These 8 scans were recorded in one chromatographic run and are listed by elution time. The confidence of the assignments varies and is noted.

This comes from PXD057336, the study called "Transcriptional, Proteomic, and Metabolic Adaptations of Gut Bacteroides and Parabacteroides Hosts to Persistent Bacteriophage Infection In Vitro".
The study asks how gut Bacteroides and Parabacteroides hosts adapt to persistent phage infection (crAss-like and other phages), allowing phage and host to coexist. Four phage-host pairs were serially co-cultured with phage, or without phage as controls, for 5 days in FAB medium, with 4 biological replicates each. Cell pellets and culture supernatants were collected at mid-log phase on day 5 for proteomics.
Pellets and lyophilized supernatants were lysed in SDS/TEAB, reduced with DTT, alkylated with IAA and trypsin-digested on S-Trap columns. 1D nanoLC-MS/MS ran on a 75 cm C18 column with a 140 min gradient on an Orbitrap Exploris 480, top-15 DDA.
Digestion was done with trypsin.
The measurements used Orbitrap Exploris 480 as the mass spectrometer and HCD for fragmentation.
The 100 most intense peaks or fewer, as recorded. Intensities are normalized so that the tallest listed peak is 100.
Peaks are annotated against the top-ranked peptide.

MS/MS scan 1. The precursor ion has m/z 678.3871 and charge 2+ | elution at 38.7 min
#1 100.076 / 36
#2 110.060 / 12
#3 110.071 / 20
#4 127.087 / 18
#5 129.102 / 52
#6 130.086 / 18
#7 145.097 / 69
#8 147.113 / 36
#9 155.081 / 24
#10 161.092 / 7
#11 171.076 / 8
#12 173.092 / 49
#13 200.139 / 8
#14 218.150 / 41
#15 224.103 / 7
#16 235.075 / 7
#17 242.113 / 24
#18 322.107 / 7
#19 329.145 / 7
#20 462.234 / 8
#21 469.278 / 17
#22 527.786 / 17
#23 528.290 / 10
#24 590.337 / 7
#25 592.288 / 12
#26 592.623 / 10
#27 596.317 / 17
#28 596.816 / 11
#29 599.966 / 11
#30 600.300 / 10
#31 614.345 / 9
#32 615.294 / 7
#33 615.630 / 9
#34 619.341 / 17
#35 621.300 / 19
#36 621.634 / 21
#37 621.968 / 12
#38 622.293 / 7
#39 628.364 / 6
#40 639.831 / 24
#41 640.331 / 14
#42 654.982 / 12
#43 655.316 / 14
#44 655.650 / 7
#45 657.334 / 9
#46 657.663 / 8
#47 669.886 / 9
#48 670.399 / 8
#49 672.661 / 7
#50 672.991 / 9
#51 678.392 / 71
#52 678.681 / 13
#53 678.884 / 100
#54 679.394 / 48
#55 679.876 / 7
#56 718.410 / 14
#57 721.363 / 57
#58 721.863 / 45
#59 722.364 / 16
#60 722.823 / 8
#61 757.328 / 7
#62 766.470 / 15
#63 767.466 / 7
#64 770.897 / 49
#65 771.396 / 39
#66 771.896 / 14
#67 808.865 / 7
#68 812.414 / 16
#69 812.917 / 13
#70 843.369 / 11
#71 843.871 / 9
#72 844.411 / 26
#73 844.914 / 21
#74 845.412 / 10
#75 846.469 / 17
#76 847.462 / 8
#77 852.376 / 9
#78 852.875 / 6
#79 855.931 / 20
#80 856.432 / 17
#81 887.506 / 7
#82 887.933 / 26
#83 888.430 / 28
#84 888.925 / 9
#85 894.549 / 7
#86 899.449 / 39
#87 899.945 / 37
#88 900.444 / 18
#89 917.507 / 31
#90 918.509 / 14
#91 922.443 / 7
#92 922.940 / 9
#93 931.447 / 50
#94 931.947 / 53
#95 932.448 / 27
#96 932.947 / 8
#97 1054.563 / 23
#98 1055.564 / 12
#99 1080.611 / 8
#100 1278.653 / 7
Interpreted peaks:
m/z 147.113: y(1)
m/z 619.341: y(7)
m/z 718.410: y(8)
m/z 614.345: y(13)²⁺
m/z 129.102: y(1)-H2O
m/z 130.086: y(1)-NH3
Proposed peptide: KNIAPNVSGSLAGK, probability 0.25
Likely interfering peptide: ATSSM(ox)VYSHHAQVSNSIAK (3+), giving b(2) 173.092, y(2) 218.150, y(8) 846.469, y(9) 917.507, y(10) 1054.563, y(12) 1278.653

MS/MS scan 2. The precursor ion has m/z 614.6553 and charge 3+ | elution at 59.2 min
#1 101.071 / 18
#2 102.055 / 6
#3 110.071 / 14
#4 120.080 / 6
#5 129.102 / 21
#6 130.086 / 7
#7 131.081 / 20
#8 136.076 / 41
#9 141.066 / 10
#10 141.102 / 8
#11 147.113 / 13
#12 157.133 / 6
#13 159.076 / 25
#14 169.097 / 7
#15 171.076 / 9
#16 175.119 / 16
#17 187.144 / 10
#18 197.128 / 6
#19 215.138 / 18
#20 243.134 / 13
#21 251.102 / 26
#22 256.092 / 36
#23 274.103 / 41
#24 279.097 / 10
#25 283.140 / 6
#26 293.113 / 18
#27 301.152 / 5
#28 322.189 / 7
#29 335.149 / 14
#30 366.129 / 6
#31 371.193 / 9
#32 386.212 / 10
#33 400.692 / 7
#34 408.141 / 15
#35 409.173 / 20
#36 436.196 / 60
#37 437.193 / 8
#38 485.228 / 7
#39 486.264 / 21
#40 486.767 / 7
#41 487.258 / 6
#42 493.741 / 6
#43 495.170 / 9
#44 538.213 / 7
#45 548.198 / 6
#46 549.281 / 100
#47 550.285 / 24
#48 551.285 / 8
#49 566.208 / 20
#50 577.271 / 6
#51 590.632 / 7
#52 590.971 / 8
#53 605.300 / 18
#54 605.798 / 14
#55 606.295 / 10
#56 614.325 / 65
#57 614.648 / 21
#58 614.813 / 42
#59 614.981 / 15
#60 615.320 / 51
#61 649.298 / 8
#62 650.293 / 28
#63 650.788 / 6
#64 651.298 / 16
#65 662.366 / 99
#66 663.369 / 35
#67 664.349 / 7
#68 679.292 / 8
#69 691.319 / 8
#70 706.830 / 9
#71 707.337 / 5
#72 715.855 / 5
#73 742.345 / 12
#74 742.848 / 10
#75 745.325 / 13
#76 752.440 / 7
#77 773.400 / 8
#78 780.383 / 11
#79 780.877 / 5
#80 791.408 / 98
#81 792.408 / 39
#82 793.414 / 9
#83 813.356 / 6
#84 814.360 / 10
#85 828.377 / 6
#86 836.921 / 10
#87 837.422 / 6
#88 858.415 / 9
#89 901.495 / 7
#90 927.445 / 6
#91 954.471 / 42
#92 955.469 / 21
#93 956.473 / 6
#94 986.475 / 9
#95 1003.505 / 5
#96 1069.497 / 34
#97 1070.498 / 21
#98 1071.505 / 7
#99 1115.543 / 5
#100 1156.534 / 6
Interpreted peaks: nothing assigned
Proposed peptide: no peptide assigned
Several fragments fit a peptide of similar m/z: ASDYEILTC(cam)R (2+), giving b(2) 159.076, y(1) 175.119, b(3) 274.103, y(2) 335.149, y(3) 436.196, y(4) 549.281, b(5) 566.208, y(5) 662.366, b(6) 679.292, y(6) 791.408, y(7) 954.471, y(8) 1069.497, y(9) 1156.534

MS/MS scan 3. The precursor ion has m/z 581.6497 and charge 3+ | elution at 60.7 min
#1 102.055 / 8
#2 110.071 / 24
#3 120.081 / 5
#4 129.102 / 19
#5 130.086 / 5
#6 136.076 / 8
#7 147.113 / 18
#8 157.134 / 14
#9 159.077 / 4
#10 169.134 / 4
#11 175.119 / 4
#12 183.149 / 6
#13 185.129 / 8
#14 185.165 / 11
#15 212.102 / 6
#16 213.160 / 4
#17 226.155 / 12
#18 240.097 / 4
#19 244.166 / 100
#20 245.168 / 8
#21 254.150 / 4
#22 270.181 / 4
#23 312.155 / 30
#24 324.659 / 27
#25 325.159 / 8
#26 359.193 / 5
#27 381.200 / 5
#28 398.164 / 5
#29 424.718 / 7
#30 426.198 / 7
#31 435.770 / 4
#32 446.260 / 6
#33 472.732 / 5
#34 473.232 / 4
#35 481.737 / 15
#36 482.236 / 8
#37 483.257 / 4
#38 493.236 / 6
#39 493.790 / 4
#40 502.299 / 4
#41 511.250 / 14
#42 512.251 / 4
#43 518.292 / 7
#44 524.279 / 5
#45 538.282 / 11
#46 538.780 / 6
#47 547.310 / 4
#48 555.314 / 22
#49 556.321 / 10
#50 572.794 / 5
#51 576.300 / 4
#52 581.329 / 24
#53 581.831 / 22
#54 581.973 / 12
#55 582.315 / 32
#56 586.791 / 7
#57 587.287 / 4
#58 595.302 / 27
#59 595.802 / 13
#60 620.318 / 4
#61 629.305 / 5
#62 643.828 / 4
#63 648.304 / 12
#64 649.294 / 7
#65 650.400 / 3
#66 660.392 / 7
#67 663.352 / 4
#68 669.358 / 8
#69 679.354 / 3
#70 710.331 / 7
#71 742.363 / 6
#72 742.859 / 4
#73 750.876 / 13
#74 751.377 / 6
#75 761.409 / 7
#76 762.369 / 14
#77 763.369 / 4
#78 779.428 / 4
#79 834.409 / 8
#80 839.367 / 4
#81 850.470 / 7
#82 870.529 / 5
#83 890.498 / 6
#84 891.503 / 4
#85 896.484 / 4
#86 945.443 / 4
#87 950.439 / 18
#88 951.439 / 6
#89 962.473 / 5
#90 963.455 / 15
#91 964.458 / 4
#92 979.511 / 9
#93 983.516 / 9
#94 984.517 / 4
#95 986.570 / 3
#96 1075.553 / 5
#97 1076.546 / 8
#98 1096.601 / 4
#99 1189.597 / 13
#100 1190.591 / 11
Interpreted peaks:
m/z 147.113: y(1)
m/z 446.260: y(4)
m/z 547.310: y(5)
m/z 660.392: y(6)
m/z 870.529: y(8)
m/z 435.770: y(8)²⁺
m/z 129.102: y(1)-H2O
m/z 130.086: y(1)-NH3
m/z 629.305: b(5)-H2O
m/z 102.055: a(1)
m/z 120.081: Imm-F
Proposed peptide: ENQKFPEPIITPTTK, probability 0.80

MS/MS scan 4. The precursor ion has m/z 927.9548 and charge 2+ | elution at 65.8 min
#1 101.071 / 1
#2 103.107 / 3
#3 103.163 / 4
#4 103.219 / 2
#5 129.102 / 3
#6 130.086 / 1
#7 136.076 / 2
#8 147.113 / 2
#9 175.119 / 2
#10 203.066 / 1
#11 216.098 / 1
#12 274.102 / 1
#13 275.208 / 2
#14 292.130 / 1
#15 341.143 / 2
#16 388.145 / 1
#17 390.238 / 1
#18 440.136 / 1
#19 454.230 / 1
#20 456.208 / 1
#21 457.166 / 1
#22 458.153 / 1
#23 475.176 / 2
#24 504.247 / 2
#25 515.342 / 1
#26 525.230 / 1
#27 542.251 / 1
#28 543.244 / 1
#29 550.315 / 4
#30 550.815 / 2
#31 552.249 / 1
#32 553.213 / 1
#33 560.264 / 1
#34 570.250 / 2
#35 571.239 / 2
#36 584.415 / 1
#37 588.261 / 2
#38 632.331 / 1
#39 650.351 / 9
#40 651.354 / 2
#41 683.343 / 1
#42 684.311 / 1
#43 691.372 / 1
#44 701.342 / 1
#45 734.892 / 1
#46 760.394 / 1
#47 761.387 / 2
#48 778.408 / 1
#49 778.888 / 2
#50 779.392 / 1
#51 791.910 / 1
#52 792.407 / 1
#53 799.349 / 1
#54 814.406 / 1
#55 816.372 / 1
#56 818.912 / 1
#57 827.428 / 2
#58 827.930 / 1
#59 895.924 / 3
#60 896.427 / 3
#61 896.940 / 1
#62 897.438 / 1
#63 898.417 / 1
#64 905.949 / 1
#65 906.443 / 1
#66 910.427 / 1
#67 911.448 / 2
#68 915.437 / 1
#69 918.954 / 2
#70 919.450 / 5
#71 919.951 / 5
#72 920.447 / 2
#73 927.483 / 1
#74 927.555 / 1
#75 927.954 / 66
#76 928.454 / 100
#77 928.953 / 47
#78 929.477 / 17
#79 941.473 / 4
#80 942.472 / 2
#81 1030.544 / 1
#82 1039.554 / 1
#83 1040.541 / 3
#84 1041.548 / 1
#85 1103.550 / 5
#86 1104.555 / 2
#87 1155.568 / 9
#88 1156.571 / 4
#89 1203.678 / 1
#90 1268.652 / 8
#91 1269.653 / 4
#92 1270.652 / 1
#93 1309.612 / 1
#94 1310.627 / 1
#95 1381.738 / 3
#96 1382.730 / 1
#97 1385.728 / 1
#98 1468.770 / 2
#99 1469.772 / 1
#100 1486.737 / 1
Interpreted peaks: nothing assigned
Proposed peptide: no peptide assigned

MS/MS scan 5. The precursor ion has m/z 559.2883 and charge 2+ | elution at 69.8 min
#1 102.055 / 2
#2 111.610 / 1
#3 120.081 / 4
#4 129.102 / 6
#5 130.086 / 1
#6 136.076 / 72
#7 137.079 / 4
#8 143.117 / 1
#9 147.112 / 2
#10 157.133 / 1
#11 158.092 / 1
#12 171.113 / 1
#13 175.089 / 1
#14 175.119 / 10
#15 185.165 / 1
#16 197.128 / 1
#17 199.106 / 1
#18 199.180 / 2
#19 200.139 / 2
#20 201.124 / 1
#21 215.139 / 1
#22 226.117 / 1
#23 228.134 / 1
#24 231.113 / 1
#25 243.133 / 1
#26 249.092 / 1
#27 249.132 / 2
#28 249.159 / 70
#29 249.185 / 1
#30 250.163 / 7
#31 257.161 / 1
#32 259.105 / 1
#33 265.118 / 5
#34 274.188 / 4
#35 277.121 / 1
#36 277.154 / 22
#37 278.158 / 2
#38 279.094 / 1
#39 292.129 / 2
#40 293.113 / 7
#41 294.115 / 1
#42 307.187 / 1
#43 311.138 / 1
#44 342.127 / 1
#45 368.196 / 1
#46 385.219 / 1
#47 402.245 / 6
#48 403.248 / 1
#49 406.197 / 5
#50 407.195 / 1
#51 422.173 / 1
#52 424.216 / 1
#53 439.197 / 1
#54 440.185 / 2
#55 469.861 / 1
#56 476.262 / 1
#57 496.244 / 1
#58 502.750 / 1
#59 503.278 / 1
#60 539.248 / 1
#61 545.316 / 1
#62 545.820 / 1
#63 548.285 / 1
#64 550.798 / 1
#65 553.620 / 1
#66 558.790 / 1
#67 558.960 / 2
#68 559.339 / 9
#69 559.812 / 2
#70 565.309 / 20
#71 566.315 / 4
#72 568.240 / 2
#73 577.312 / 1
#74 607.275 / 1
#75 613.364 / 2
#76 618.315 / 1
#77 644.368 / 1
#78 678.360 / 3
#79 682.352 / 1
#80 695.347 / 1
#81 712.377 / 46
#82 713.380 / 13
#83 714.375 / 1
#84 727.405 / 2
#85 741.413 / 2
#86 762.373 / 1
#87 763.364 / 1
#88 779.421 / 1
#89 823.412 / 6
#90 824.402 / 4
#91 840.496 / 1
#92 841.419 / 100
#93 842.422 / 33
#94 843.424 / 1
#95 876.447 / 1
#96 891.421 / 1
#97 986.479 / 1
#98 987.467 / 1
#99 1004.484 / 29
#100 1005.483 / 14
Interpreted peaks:
m/z 175.119: y(1)
m/z 274.188: y(2)
m/z 402.245: y(3)
m/z 565.309: y(4)
m/z 712.377: y(5)
m/z 841.419: y(6)
m/z 1004.484: y(7)
m/z 502.750: y(7)²⁺
m/z 277.154: b(2)
m/z 406.197: b(3)
m/z 158.092: y(1)-NH3
m/z 257.161: y(2)-NH3
m/z 385.219: y(3)-NH3
m/z 548.285: y(4)-NH3
m/z 695.347: y(5)-NH3
m/z 823.412: y(6)-H2O
m/z 986.479: y(7)-H2O
m/z 249.159: a(2)
m/z 200.139: int QV-CO
m/z 228.134: int QV
m/z 265.118: int YE-CO
m/z 292.129: int YQ
m/z 293.113: int YE
m/z 311.138: int FY
m/z 439.197: int FYQ
m/z 568.240: int EFYQ
m/z 102.055: Imm-E
m/z 120.081: Imm-F
m/z 136.076: Imm-Y
m/z 137.079: Imm-Y+i
m/z 250.163: a(2)+i
m/z 278.158: b(2)+i
m/z 294.115: int YE+i
m/z 403.248: y(3)+i
m/z 566.315: y(4)+i
m/z 713.380: y(5)+i
m/z 842.422: y(6)+i
m/z 843.424: y(6)+2i
m/z 1005.483: y(7)+i
Proposed peptide: LYEFYQVR, probability 0.98
Monoisotopic mass: 1116.5604 Da
Cleavages seen: 7 of 7
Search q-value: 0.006

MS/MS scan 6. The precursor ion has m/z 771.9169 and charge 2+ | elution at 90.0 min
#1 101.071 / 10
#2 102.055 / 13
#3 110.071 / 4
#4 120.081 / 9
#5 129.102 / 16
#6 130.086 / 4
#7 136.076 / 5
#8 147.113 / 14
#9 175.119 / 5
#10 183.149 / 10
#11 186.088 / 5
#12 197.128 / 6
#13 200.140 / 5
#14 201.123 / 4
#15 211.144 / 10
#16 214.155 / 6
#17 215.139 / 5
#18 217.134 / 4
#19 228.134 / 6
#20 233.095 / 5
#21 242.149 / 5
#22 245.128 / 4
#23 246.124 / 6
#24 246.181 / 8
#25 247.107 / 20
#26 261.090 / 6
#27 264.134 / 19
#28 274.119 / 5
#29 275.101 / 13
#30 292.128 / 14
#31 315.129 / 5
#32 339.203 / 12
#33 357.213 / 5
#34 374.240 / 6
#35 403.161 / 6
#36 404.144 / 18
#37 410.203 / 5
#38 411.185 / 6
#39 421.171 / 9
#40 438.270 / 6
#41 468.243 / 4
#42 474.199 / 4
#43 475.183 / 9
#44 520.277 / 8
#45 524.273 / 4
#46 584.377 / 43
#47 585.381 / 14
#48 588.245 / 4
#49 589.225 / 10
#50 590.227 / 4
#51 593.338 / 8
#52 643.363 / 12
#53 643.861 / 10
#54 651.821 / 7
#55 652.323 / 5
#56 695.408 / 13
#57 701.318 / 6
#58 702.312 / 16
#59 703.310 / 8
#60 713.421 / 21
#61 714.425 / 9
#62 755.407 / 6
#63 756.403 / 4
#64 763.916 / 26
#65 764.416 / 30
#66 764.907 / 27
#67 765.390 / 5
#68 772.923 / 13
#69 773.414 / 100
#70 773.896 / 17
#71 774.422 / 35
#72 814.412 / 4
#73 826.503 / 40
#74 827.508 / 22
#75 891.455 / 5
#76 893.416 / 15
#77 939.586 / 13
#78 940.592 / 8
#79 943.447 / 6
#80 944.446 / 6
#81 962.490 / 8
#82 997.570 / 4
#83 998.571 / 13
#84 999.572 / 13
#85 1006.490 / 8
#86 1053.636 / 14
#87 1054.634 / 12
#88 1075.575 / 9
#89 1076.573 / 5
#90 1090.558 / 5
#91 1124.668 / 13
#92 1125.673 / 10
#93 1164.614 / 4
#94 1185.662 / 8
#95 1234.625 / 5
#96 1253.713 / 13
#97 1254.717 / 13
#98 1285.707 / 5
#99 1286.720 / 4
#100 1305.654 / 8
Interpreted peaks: nothing assigned
Proposed peptide: unidentified

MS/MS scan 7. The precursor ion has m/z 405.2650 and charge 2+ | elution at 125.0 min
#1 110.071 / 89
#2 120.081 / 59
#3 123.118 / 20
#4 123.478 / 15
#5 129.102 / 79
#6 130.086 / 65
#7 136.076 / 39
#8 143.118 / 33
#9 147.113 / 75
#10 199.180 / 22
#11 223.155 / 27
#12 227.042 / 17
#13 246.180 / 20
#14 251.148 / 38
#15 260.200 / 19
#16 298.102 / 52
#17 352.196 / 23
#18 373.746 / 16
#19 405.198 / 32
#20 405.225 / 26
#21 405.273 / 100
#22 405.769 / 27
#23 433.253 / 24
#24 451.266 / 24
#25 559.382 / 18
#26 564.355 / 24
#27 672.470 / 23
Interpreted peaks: nothing assigned
Proposed peptide: none found

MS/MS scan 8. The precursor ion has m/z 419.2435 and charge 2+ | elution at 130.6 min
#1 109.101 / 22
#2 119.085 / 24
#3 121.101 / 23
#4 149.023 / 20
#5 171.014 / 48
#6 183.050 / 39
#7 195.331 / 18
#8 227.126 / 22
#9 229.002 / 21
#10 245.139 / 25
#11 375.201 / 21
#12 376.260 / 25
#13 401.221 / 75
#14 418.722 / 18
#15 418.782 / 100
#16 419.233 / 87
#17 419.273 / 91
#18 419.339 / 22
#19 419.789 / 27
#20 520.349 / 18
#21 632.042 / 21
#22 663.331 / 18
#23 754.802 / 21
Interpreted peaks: nothing assigned
Proposed peptide: unknown